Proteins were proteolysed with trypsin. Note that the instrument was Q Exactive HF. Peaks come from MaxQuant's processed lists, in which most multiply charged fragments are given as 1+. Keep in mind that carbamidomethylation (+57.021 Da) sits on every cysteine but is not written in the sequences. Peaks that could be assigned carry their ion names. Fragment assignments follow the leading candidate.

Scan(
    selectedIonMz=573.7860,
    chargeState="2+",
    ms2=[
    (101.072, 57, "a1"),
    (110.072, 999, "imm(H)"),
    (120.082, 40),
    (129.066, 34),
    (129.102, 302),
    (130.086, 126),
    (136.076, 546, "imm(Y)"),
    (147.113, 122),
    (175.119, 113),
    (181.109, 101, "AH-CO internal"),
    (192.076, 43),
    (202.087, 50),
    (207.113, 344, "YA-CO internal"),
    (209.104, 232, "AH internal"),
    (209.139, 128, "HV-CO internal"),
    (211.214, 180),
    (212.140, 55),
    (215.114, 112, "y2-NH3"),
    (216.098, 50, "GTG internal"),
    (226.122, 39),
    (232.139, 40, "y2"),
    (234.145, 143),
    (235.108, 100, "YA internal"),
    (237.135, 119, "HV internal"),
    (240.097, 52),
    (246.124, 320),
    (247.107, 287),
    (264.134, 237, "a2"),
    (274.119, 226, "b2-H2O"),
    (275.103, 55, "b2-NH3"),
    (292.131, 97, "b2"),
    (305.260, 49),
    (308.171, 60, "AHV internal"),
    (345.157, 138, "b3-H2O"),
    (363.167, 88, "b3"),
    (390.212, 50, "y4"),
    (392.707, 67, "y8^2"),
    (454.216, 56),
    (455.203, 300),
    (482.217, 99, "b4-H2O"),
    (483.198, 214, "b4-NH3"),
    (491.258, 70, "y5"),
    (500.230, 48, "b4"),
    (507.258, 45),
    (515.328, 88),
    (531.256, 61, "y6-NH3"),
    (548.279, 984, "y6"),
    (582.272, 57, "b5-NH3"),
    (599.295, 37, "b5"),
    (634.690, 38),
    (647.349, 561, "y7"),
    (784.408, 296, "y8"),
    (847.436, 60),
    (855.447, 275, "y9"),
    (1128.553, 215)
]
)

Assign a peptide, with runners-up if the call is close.
QYAHVGTGTRG (99%)

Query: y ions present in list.
y2, y4, y5, y6, y7, y8 and y9.

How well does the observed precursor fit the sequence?
Theoretical m/z 573.7862; mass error -0.3 ppm.